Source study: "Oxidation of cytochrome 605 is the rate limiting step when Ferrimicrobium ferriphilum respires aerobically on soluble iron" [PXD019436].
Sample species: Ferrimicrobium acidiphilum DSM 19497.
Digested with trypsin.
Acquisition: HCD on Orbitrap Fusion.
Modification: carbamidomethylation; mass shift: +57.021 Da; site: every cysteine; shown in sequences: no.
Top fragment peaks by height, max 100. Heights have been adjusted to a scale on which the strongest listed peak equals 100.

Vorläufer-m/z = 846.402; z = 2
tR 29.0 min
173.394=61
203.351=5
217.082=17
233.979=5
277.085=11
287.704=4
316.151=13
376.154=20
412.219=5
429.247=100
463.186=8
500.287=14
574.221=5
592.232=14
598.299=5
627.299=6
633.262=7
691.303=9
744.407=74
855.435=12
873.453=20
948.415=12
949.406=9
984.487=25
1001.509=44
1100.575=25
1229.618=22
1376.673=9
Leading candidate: SEVM(ox)EVQEPFAPGQK
Probability: 99%
Next best: n/a
Molecular formula: C73H114N18O26S
Calculated mass: 1690.7872 Da
Matched intensity: 84%
Taxon: Ferrimicrobium acidiphilum
Precursor neutral mass: 1690.789 Da
Residues whose order the peaks leave open: S1-E2, P9-F10, P12-K15
Peak identities: 429.25: y4; 500.29: y5; 744.41: y7; 873.45: y8; 1001.51: y9; 1100.58: y10; 1229.62: y11; 1376.67: y12; 217.08: b2; 316.15: b3; 463.19: b4; 592.23: b5; 691.30: b6; 948.42: b8; 412.22: y4-NH3; 855.44: y8-H2O; 984.49: y9-NH3; 574.22: b5-H2O; 627.30: b6-CH4SO; 277.09: int. M(ox)E; 376.15: int. EVM(ox); 598.30: int. PFAPGQ